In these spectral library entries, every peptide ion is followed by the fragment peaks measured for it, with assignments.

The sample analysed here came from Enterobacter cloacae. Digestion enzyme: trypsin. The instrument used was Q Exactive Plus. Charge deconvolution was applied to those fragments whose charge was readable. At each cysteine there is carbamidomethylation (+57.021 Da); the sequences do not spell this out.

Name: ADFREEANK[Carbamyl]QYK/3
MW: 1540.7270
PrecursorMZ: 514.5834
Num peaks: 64
110.072 18
115.087 7
120.082 20 Imm-F
127.087 16
129.103 26 y1-18
130.087 12 y1-17
136.076 19 Imm-Y
141.066 28
147.113 17 y1
159.077 20 a2
175.120 16
187.072 15 b2
187.145 5
197.130 4
201.124 6
215.140 7
226.155 5
271.152 4
271.175 4
288.121 4
288.204 13
300.156 8
310.177 20 y2
356.181 4
383.195 4
420.227 6 y3-18
421.210 10 y3-17
438.234 8 y3
462.232 4 y7^2
500.247 5
534.267 6
562.269 11
569.306 6
592.313 4 y4-17
609.338 4 y4
633.293 6
677.293 4
680.378 4
705.839 6
706.350 12 y5-17
716.412 4
720.333 4 a6
723.377 5 y5
741.375 18
747.343 4
748.331 19 b6
758.423 17
767.453 4
819.366 7 b7
933.406 6 b8
950.434 6
1010.544 5
1026.596 42
1028.572 100
1295.646 10
1312.671 37
1321.629 13
1338.647 39 y10-17
1355.682 18 y10
1427.697 25
1436.661 14
1453.676 24 y11-17
1470.693 8 y11
1481.702 4
Conf.: strong